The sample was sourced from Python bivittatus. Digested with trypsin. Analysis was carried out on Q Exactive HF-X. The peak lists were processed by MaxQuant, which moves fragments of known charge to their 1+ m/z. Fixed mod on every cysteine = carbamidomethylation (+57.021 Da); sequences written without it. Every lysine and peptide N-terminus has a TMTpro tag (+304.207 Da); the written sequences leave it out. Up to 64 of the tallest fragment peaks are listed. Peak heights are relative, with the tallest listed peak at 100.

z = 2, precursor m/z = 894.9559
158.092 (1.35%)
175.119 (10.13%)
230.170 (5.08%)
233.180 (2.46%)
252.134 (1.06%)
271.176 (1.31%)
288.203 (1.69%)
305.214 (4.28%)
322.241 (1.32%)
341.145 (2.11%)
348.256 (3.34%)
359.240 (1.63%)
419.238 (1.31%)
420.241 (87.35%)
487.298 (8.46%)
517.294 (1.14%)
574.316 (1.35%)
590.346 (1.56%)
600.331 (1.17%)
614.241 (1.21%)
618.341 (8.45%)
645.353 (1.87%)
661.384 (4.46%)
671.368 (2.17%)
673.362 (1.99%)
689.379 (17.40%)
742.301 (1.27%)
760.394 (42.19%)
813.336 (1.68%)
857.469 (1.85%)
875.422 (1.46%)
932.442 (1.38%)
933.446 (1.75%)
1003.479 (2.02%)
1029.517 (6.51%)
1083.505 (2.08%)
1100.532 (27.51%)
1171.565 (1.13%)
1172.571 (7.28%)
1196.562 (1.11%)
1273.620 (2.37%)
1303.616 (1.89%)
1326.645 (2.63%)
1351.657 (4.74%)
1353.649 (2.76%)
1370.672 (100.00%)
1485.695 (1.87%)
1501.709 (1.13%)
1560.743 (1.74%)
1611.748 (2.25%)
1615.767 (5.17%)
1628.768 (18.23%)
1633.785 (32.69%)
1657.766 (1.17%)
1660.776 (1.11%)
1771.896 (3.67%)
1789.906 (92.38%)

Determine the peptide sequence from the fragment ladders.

Precursor m/z 894.9559 at 2+ works out to 1787.897 Da neutral mass.

Series: y; read from: C-terminus; start: water plus a proton (19.018):
y1 175.119: +156.101 = R
y2 288.203: +113.084 = L/I
y3 359.240: +71.037 = A
y4 487.298: +128.058 = Q
y(n) 673.362: +186.064 = tentatively W, or A + D, or E + G, order unknown
y(n) 760.394: +87.032 = S
y(n) 875.422: +115.028 = D
y(n) 932.442: +57.020 = G
y(n) 1003.479: +71.037 = A
y(n) 1100.532: +97.053 = P
y(n) 1171.565: +71.033 = A
Last y -> MH+ (whole peptide): 617.34 = a gap, not read here

b ions in order from the N-terminus, measured from a proton (1.007):
b1 420.241: +419.234 = D with the terminal +304.21
b2 517.294: +97.053 = P
b3 618.341: +101.047 = T
b4 689.379: +71.038 = A
b6 857.469: +168.090 = tentatively A + P, order unknown
b8 1029.517: +172.048 = tentatively D + G, order unknown
b(n) 1501.709: +472.192 = a gap, not read here
Subtracting water and the last b ion from MH+: 269.18 = tentatively L/I + R, order unknown

From these steps alone: DPTAPAGDS<186.064>QALR. L = Leu or Ile.

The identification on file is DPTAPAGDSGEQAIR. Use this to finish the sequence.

186.064 Da is GE, whose residues add up to 186.064.
Total: 1787.897 Da calculated, 1787.897 Da from the precursor.

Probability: 0.99
Fragment matches:
y1-NH3: 158.09
y1: 175.12
y2-NH3: 271.18
y2: 288.20
cleaved tag: 305.21
internal-PAGD: 341.15
y3: 359.24
b1: 420.24
y4: 487.30
b2: 517.29
a3: 590.35
b3-H2O: 600.33
b3: 618.34
a4: 661.38
b4-H2O: 671.37
y6: 673.36
b4: 689.38
y7: 760.39
b6: 857.47
y8: 875.42
y9: 932.44
y10: 1003.48
b8: 1029.52
y11-NH3: 1083.51
y11: 1100.53
y12: 1171.57
y14-H2O: 1351.66
b13: 1501.71